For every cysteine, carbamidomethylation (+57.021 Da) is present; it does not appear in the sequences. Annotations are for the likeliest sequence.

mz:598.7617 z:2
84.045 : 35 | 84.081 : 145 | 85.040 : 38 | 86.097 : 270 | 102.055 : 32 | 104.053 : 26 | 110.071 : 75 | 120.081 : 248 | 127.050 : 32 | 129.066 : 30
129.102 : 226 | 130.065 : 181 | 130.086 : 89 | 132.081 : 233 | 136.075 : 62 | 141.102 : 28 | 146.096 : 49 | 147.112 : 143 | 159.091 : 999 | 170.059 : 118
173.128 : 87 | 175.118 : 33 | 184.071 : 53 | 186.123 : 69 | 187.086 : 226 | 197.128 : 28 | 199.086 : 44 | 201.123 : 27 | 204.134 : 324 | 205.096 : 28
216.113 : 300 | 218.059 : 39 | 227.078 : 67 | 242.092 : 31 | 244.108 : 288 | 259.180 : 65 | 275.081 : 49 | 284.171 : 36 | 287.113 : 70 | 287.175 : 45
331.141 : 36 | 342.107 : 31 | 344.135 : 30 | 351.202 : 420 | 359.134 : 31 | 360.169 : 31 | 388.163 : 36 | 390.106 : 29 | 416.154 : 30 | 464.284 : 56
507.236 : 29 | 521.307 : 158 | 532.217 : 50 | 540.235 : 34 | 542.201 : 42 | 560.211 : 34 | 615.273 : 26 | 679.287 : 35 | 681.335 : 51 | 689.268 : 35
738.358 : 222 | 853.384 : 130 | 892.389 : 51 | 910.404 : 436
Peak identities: y1 +K = 147.112, y2 +G = 204.134, y3 +F = 351.202, y4 +L = 464.284, y5 +G = 521.307, y6 +C = 681.335, y7 +G = 738.358, y8 +D = 853.384, y9 +G = 910.404, b2 +[+43.0058]-GW = 287.113, b3 +G = 344.135, y1-H2O = 129.102, y1-NH3 = 130.086, y2-H2O = 186.123, y9-H2O = 892.389, y10-NH3++ = 540.235, int(FG) = 205.096, int(WG-CO) = 216.113, int(GC) = 218.059, int(WG) = 244.108, int(GCG) = 275.081, int(CGL) = 331.141, int(WGD) = 359.134, int(GCGL) = 388.163, int(GDGC) = 390.106, int(WGDG) = 416.154, immonium K-NH3 = 84.081, immonium L/I = 86.097, immonium F = 120.081, immonium W = 159.091
Assignment: [+43.0058]-GWGDGCGLFGK
Estimated probability: 80%
Also possible: none of these [20%]

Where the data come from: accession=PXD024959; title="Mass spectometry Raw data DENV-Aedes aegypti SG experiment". Organisms in this study: Aedes aegypti and Dengue virus. The study looks for Aedes aegypti salivary gland proteins that bind dengue virus particles. Sucrose-purified DENV2 virions were incubated with or without salivary gland extract, re-purified on a sucrose gradient and analysed by LC-MS/MS in three biological replicates. Candidate binders were then tested by RNAi in cells and mosquitoes. The digesting enzyme was trypsin.